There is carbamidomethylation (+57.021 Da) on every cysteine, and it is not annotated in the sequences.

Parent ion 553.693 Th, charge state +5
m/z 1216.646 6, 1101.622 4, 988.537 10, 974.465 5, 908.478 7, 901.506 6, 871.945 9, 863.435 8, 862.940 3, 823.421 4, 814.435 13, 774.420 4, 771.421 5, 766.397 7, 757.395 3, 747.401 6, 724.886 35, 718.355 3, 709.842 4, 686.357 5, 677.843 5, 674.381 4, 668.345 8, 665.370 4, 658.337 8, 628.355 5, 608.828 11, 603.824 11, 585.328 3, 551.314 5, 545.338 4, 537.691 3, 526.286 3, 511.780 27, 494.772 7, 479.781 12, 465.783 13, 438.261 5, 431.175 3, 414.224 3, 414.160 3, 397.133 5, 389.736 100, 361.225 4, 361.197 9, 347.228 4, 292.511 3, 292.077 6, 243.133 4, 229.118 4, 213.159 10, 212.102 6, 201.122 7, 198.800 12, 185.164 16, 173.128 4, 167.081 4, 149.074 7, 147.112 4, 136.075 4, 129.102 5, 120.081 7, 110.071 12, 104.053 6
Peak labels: y1 (147.112), y4 (545.338), y5 (674.381), y7 (901.506), y8 (988.537), y8^2+ (494.772), y9 (1101.622), y9^2+ (551.314), y10 (1216.646), y10^2+ (608.828), y11^2+ (665.370), y13^2+ (766.397), y14^2+ (823.421), y15^2+ (871.945), b6^2+ (361.225), b7^2+ (389.736), b8^2+ (438.261), b8^3+ (292.511), b9^2+ (511.780), b13^2+ (718.355), y1-H2O (129.102), y13-H2O^2+ (757.395), y15-H2O^2+ (862.940), y15-NH3^2+ (863.435), b13-NH3^2+ (709.842), int(LS-CO) (173.128), int(LS) (201.122), int(PN) (212.102), int(DI) (229.118), int(LE) (243.133), int(PNSD) (414.160), int(SDID) (431.175), immonium M (104.053)
Plausible peptides:
1. RRTPPLGPM[Oxidation]PNSDIDLSNLERLEK 99%
Chemical formula: C117H198N36O39S; Bond coverage: 14 of 23; Protein match: Large ribosomal subunit protein mL38 (MRPL38, Q96DV4); Position in protein: 27-50

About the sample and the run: Organism: Homo sapiens. The sample: strain: HEK293; material: cells; method: SILAC labelling; fraction: 04. MS/MS fragmentation: HCD.